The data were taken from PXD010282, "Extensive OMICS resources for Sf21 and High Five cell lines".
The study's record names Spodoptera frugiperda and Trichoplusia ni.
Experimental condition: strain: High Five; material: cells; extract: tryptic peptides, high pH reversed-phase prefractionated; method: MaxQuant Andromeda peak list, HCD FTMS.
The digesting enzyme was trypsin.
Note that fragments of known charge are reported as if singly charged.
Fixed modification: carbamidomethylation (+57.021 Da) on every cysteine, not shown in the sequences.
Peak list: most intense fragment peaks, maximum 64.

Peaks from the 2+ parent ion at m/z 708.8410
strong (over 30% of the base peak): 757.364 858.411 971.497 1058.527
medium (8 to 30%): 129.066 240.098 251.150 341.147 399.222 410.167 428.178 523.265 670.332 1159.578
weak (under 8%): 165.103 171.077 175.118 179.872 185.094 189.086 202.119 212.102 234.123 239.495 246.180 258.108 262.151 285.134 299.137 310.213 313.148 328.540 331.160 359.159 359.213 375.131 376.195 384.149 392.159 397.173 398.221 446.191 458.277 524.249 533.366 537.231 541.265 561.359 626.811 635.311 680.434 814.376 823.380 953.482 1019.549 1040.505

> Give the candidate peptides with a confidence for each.
[+42.0106]-SQTSITSFFNSR
Reliability: 99%

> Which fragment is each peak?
{"171.077": "TS-H2O internal", "175.118": "y1", "189.086": "TS internal", "240.098": "b2-H2O", "258.108": "b2", "262.151": "y2", "331.160": "a3", "341.147": "b3-H2O", "359.159": "b3", "376.195": "y3", "428.178": "b4-H2O", "446.191": "b4", "523.265": "y4", "541.265": "b5-H2O", "635.311": "y11-H2O++", "670.332": "y5", "757.364": "y6", "858.411": "y7", "953.482": "y8-H2O", "971.497": "y8", "1040.505": "y9-H2O", "1058.527": "y9", "1159.578": "y10"}

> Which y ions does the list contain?
y1, y2, y3, y4, y5, y6, y7, y8, y9 and y10.

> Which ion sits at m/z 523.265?
The identity of the m/z 523.265 peak is y4: the last 4 residues (FNSR), charge 1+.

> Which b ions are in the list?
b2, b3 and b4.